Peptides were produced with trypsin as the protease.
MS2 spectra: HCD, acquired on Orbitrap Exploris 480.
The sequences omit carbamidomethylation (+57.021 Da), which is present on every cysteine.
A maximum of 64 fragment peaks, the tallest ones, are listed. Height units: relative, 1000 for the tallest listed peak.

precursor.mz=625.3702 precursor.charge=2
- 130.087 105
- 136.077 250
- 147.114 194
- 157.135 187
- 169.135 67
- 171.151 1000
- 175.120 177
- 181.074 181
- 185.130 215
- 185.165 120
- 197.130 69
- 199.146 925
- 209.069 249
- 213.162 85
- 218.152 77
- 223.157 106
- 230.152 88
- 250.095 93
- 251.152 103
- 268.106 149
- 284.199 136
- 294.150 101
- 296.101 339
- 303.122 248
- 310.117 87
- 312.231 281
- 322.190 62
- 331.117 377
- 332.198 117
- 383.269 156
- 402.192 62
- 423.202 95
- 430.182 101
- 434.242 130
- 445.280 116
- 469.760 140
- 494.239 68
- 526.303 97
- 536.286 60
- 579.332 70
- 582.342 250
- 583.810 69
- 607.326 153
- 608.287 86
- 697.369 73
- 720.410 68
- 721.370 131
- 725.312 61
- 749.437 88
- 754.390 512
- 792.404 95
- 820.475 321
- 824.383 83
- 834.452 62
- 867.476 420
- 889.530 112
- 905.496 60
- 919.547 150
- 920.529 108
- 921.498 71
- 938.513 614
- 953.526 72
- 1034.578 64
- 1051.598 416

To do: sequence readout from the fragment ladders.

Precursor m/z 625.3702, charge 2+, neutral mass 1248.726 Da.

Here is the y series, read from the C-terminus and starting from water plus a proton (19.018):
y1 147.114: +128.096 = K
y2 218.152: +71.038 = A
y3 332.198: +114.046 = N
y4 445.280: +113.082 = L/I
y5 582.342: +137.062 = H
y6 697.369: +115.027 = D
y7 754.390: +57.021 = G
y8 867.476: +113.086 = L/I
y9 938.513: +71.037 = A
y10 1051.598: +113.085 = L/I
From the end of the y ladder to the whole peptide (MH+): 198.14 = a mass that would fit V + V

Reading from the N-terminal end, the b series starts at a proton (1.007):
b2 199.146: +198.139 = a mass that would fit V + V
b3 312.231: +113.085 = L/I
b4 383.269: +71.038 = A

These singly charged ions give only part of the sequence: [198.139]LALGDHLNAK. Mass does not tell L from I, so L stands for either.

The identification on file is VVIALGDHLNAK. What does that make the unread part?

VV accounts for the 198.139 gap (calc. 198.137).
Peptide mass: 1248.719 Da (calculated).

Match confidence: 99%
Annotated peaks:
y1-NH3 130.087
y1 147.114
int(IA-CO) 157.135
a2 171.151
int(IA) 185.130
int(VI-CO) 185.165
b2 199.146
int(VI) 213.162
y2 218.152
int(HL-CO) 223.157
int(HL) 251.152
int(VIA) 284.199
int(GDH) 310.117
b3 312.231
y3 332.198
b4 383.269
int(LGDH) 423.202
y8^2+ 434.242
y4 445.280
y9^2+ 469.760
y10^2+ 526.303
y5 582.342
y6 697.369
y7 754.390
y8 867.476
y9 938.513
y10-NH3 1034.578
y10 1051.598